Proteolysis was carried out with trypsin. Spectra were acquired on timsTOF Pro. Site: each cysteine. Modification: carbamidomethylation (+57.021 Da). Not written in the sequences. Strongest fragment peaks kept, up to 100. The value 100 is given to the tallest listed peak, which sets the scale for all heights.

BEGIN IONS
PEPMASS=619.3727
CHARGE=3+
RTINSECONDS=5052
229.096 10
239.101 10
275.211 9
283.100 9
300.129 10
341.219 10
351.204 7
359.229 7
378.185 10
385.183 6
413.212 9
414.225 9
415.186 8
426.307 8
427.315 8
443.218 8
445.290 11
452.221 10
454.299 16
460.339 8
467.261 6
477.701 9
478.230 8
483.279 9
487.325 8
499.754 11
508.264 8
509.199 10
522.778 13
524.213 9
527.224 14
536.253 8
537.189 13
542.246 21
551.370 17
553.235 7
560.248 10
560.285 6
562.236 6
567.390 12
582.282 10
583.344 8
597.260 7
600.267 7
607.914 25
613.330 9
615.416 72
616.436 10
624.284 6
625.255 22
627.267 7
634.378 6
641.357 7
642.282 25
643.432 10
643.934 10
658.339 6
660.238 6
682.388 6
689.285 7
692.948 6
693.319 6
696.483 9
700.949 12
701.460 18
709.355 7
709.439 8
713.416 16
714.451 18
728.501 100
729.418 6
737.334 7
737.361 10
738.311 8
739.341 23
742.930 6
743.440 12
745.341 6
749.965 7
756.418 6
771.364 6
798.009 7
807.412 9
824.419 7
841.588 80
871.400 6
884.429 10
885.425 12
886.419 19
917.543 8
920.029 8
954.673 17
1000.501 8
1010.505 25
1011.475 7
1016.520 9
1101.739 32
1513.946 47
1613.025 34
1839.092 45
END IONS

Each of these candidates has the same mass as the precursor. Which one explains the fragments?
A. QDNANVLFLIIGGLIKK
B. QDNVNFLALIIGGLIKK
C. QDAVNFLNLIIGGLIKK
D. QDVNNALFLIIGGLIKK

(D)

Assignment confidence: 99%
Ion assignments: 275.211: y(2), 300.129: int. NNA, 341.219: int. IIGG, 413.212: int. NNAL, 487.325: int. LFLI, 551.370: y(10)²⁺, 553.235: b(5)-H2O, 607.914: y(11)²⁺, 615.416: y(6), 625.255: b(6)-NH3, 642.282: b(6), 643.432: y(12)²⁺, 643.934: y(12)²⁺ M+1, 728.501: y(7), 737.361: b(7)-H2O, 841.588: y(8), 884.429: b(8)-H2O, 954.673: y(9), 1101.739: y(10), 1513.946: y(14), 1613.025: y(15)